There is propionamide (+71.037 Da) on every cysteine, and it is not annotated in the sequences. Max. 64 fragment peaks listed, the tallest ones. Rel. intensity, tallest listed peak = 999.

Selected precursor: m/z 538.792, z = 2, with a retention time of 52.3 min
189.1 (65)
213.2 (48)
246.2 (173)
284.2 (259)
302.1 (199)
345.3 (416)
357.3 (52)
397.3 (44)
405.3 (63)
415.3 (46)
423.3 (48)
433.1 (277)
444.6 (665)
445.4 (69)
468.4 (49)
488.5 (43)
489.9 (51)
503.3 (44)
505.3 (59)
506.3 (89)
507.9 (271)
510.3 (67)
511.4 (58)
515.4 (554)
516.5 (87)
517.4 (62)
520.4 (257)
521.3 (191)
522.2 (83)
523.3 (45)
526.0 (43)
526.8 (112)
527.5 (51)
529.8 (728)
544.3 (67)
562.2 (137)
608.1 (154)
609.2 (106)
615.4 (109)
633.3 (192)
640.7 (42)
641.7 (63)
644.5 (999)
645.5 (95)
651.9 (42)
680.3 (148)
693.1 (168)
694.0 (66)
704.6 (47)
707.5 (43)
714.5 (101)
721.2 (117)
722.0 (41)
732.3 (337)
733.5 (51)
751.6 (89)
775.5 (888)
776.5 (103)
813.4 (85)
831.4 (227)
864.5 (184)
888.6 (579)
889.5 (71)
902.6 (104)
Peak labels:
644.5  y_6+
775.5  y_7+
529.8  precursor-H2O++
444.6  y_4+ or y_8++
888.6  y_8+
515.4  y_5+
345.3  y_3+
732.3  b_7+
433.1  b_4+
284.2  b_3-H2O+
831.4  b_8+
302.1  b_3+
633.3  b_6+
246.2  y_2+
562.2  b_5+
615.4  b_6-H2O+
902.6  b_9+
776.5  y_7+ 13C
714.5  b_7-H2O+
645.5  y_6+ 13C
516.5  y_5+ 13C
813.4  b_8-H2O+
889.5  y_8+ 13C
544.3  b_5-H2O+
189.1  b_2+
405.3  a_4+
733.5  b_7+ 13C
415.3  b_4-H2O+
488.5  y_9++
Candidates:
1. TSLMEAVVAR (99%)
Formula: C45H81N13O15S; Calculated monoisotopic mass: 1075.5696 Da; Share of listed intensity explained: 71%; Protein: Radical SAM-superfamily protein (CD630_11580, Q18B18); Position in protein: 500-509; Organism: Clostridioides difficile; Neutral mass: 1075.569 Da; Order not shown by the fragments: none

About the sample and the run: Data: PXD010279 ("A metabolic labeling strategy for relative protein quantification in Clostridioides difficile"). The sample derives from Clostridioides difficile 630. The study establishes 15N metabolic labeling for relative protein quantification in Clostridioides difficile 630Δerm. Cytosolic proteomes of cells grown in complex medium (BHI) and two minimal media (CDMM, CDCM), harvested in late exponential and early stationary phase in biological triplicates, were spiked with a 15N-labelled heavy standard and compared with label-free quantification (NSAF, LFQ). Cytosolic protein from sonicated cells, 14N sample mixed 1:1 with 15N heavy standard, SDS-PAGE with 10 gel slices, in-gel trypsin digestion, iRT peptides; nanoLC C18 80 min gradient, LTQ Orbitrap Velos Pro, top-20 DDA. The sample: strain: 630Δerm; material: cells; extract: cytosolic protein fraction; medium: brain heart infusion (BHI) complex medium; time: late exponential phase; internal standard: 15N-labelled cells grown on 15N-CDCM. The enzyme used for digestion was trypsin. For these measurements the instrument was LTQ Orbitrap Velos and fragmentation was done by CID. Fragment tolerance: 0.5 m/z.